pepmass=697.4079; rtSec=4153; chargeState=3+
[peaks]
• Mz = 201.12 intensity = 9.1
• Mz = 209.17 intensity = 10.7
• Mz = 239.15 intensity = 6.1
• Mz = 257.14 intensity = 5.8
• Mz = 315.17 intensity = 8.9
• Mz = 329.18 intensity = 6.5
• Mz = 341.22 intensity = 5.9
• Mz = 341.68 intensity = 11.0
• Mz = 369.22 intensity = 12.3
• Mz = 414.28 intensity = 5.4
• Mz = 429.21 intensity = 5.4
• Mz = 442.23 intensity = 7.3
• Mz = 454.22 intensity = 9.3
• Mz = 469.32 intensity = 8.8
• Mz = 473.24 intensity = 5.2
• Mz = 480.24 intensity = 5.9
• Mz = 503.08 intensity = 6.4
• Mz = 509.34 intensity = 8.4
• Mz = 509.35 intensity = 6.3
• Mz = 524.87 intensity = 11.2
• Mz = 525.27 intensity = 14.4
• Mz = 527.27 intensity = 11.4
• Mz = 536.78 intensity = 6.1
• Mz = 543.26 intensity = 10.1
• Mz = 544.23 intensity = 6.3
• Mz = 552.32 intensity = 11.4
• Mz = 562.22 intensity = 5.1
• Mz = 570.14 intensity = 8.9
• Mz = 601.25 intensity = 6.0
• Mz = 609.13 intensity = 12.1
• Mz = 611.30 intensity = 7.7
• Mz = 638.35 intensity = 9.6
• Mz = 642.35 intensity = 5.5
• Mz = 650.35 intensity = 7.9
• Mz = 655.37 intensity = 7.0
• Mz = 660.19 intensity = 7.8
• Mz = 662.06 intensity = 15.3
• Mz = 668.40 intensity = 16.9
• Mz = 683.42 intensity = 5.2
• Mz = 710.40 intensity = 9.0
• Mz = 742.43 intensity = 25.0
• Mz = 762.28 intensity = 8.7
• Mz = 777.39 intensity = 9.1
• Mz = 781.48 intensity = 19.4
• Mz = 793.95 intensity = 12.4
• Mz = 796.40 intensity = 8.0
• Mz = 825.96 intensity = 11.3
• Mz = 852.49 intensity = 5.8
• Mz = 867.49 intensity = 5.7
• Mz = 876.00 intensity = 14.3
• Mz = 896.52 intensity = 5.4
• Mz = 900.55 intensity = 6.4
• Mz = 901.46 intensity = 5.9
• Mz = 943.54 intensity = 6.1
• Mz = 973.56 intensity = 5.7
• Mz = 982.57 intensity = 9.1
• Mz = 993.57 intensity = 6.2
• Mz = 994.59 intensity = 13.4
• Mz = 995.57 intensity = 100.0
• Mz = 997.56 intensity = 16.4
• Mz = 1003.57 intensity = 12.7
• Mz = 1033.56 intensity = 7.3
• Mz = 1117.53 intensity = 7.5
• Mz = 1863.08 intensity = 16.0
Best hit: NILVDLLNSIPGVIC[Carbamidomethyl]PKPK - 0.99
Molecular formula: C95H164N24O26S; Calculated monoisotopic mass: 2089.1969 Da; Precursor mass error: +2.4 ppm; Cleavages seen: 9 of 18; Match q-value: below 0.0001; Organism: Chryseobacterium nematophagum; Neutral mass: 2089.202 Da; Order not fixed by the main ion series: N1-I2, D5-L6, N8-S9, P11-V13, I14-C15, P16-K19
Fragment matches: 315.17 = int LNS | 341.22 = b3 | 469.32 = y4 | 527.27 = int PGVIC[Carbamidomethyl] | 655.37 = y12 2+ | 668.40 = b6 | 742.43 = y6 | 781.48 = b7 | 825.96 = y15 2+ | 982.57 = b9 | 995.57 = y9 | 1863.08 = y17

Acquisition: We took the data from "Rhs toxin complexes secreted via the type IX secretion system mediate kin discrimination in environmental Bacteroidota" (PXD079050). The sample was prepared from Chryseobacterium nematophagum. Protein digestion was performed with trypsin. MS/MS acquired on timsTOF HT.